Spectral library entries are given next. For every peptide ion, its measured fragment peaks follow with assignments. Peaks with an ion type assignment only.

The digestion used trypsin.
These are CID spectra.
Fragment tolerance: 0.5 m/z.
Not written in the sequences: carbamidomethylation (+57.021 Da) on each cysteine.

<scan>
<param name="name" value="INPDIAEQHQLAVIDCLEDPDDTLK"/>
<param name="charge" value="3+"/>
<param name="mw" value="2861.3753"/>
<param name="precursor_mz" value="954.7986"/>
<mz_array>688.34 689.28 715.50 772.24 803.38 804.37 879.37 909.57 932.42 933.42 1030.64 1045.48 1046.54 1088.18 1194.21 1205.51 1212.21 1259.80 1302.29 1318.36 1320.49 1321.54 1358.71 1429.66 1433.58 1434.70</mz_array>
<intensity_array>5984 1984 10000 2759 7984 2822 7154 4263 6673 3649 9868 3291 2434 8917 1761 2485 1880 1832 2001 9826 6047 3020 3135 2043 2953 2286</intensity_array>
<label>"y6" "y6 iso1" "b13++" "b14++" "y7" "y7 iso1" "y23+++" "b16++" "y8" "y8 iso1" "b18++" "y9" "y9 iso1" "b19++" "b21++" "y10" "y21++" "b11" "b23++" "y23++" "y11" "y11 iso1" "b24++" "b13" "y12" "y12 iso1"</label>
</scan>
Conf.: 0.99

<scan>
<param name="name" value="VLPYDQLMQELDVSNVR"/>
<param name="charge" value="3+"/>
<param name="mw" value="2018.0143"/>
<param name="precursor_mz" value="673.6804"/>
<mz_array>388.21 473.35 475.26 574.23 609.46 652.11 689.38 690.31 716.44 723.43 772.79 816.47 904.09 923.05 960.41 1217.49</mz_array>
<intensity_array>1549 1826 3992 2542 3895 10000 3642 1916 5398 3046 5710 4486 4778 1732 1452 1691</intensity_array>
<label>"y3" "b4" "y4" "y5" "b10++" "y11++" "y6" "y6 iso1" "b6 or y12++" "b12++" "b13++" "b14++" "y15++" "b16++" "b8 or y16++" "b10"</label>
</scan>
Conf.: 0.99

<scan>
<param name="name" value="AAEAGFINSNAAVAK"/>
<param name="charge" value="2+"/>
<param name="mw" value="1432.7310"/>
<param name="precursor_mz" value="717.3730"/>
<mz_array>218.05 343.13 388.19 547.22 573.36 642.24 646.47 660.27 681.90 708.57 774.38 775.49 887.51 888.43 1034.56 1035.56 1046.49 1091.62 1092.46 1117.49 1162.57 1163.57 1199.53 1216.58 1217.62 1287.64</mz_array>
<intensity_array>1096 914 1066 3369 1572 1114 1797 5368 1560 8911 10000 1896 7567 1843 2772 1240 1126 3571 1435 860 1412 897 943 3662 1653 1041</intensity_array>
<label>"y2" "b4" "y4" "b6" "y6" "b7-H2O or y7-H2O" "y13++" "y7 or b7" "y14++" "parent-H2O++" "y8" "y8 iso1" "y9" "y9 iso1" "y10" "y10 iso1" "b11" "y11" "y11 iso1" "b12" "y12" "y12 iso1" "b13-NH3" "b13" "b13 iso1" "b14"</label>
</scan>
Conf.: 0.99